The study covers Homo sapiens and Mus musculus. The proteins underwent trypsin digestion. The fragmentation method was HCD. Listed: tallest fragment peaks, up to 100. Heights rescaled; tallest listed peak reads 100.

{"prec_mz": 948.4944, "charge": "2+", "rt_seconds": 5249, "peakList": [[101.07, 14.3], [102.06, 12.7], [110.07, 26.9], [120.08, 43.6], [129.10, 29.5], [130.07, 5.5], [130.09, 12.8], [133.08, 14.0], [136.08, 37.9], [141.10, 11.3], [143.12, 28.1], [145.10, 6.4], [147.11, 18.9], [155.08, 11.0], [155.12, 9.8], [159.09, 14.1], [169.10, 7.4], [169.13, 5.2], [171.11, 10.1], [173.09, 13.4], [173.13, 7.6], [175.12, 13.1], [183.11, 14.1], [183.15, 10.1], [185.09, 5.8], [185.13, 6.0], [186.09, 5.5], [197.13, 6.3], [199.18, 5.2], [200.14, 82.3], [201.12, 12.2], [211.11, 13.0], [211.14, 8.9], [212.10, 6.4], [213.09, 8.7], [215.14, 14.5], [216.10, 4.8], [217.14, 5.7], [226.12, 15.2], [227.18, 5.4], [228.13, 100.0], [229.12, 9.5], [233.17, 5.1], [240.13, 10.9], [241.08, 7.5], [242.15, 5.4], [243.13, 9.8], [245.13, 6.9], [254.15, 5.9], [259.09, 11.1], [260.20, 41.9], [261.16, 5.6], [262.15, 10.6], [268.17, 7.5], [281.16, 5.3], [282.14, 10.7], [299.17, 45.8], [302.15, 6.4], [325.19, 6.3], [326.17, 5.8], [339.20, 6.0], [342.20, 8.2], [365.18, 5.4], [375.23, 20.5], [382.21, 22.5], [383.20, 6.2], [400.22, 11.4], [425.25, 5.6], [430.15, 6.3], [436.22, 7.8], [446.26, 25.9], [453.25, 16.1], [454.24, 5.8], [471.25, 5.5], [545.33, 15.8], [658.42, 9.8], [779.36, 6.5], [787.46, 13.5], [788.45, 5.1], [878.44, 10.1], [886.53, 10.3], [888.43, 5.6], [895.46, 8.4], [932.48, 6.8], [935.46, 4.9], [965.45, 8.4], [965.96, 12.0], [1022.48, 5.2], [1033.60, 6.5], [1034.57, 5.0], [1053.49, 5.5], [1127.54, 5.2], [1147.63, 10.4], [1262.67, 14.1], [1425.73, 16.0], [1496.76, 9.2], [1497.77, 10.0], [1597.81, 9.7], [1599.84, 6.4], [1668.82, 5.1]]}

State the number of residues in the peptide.
17 residues in total.

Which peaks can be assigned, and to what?
102.06 (imm. E); 120.08 (imm. F); 129.10 (y1-H2O); 130.09 (y1-NH3); 136.08 (imm. Y); 143.12 (internal VA-CO); 145.10 (internal AT-CO); 147.11 (y1); 155.08 (internal AT-H2O); 171.11 (internal VA); 173.09 (internal AT); 185.13 (internal LA); 200.14 (a2); 201.12 (internal VE-CO); 211.11 (b2-NH3); 215.14 (internal EL-CO); 228.13 (b2); 229.12 (internal VE); 243.13 (internal EL); 260.20 (y2); 281.16 (b3-H2O); 282.14 (b3-NH3); 299.17 (b3); 342.20 (internal VEL); 375.23 (y3); 382.21 (b4-H2O); 383.20 (b4-NH3); 400.22 (b4); 446.26 (y4); 453.25 (b5-H2O); 454.24 (b5-NH3); 471.25 (b5); 545.33 (y5); 658.42 (y6); 787.46 (y7); 886.53 (y8); 1033.60 (y9); 1147.63 (y10); 1262.67 (y11); 1425.73 (y12); 1496.76 (y13); 1497.77 (y13 isotope); 1597.81 (y14); 1668.82 (y15)

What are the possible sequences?
NLATAYDNFVELVAN(deam)LK
Confidence: 99%